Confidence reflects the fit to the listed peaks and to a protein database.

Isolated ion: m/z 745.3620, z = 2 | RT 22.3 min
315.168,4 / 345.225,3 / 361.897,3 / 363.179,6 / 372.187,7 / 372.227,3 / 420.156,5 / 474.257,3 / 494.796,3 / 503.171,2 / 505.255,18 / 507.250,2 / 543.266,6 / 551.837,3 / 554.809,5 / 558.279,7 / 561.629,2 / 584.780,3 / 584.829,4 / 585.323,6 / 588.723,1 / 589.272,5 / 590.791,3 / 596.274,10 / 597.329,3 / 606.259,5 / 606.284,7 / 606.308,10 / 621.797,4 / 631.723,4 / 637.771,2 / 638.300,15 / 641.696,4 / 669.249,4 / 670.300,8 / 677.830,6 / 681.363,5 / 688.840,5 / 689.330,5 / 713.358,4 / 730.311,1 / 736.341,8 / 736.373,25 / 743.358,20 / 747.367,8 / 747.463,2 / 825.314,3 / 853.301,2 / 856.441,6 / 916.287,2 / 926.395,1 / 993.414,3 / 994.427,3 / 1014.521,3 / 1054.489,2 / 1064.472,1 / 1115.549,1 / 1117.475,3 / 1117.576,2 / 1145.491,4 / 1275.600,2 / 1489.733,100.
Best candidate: LTC[Carbamidomethyl]TGTLHTC[Carbamidomethyl]LGR
Confidence in the match: 0.99
Modified residues: carbamidomethylation on C3 and carbamidomethylation on C10; Backbone bonds with an ion: 8 of 12; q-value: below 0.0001; Species: Caulobacter vibrioides; Precursor neutral mass: 1488.709 Da; Order taken from the database: L1-T2, G5-T6, L11-R13
Ion assignments: y3 +LGR 345.225, y4 +C[Carbamidomethyl] 505.255, y5 +T 606.308, y6 +H 743.358, y6++ 372.187, y7 +L 856.441, y9 +GT 1014.521, y10 +T 1115.549, y10++ 558.279, y11 +C[Carbamidomethyl] 1275.600, y11++ 638.300, b7 747.367, b10 +HTC[Carbamidomethyl] 1145.491, y5-NH3 589.272, y6-H2O++ 363.179, prec-H2O++ 736.373, prec 1489.733, int(TC[Carbamidomethyl]TG) 420.156

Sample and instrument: Organism: Caulobacter vibrioides NA1000. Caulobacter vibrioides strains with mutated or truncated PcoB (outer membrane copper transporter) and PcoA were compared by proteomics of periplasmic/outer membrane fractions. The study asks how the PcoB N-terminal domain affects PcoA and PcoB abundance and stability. Conditions of this sample: strain: NA1000; medium: PYE. The digesting enzyme was trypsin. Acquired on timsTOF Pro.